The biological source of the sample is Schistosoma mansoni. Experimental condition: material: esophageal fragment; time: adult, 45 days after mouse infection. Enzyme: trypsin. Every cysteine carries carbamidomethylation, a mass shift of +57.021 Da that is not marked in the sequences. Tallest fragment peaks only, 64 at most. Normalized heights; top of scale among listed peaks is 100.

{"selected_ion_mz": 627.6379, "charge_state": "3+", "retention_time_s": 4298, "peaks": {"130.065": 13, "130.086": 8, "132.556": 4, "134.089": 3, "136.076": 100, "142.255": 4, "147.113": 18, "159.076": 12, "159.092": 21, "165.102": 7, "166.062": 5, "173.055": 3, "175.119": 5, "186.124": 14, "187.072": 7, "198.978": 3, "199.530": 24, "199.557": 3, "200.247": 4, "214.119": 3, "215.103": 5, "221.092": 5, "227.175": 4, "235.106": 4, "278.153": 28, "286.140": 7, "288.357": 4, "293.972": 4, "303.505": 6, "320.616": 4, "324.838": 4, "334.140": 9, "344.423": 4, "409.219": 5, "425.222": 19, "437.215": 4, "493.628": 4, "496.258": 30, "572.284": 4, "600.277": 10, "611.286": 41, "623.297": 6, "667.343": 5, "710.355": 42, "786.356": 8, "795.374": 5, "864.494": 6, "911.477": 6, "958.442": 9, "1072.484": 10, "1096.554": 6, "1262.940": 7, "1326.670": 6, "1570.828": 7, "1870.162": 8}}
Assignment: YGELHWTANVVDAFMK (99%)
PTMs: none
Molecular formula: C87H125N21O24S
Precursor mass error: -0.4 ppm
Observed mass: 1879.892 Da
Stretches of unproven order: Y1-G2, E3-H5, T7-A8
Ion assignments: 130.086 [y1-NH3], 136.076 [Y immonium], 147.113 [y1], 159.076 [int. GE-CO], 159.092 [W immonium], 186.124 [int. NV-CO], 187.072 [int. GE], 214.119 [int. NV], 215.103 [int. VD], 221.092 [b2], 278.153 [y2], 286.140 [int. VDA], 334.140 [int. DAF], 425.222 [y3], 437.215 [int. GELH], 496.258 [y4], 572.284 [a5], 600.277 [b5], 611.286 [y5], 710.355 [y6], 786.356 [b6], 958.442 [b8], 1072.484 [b9]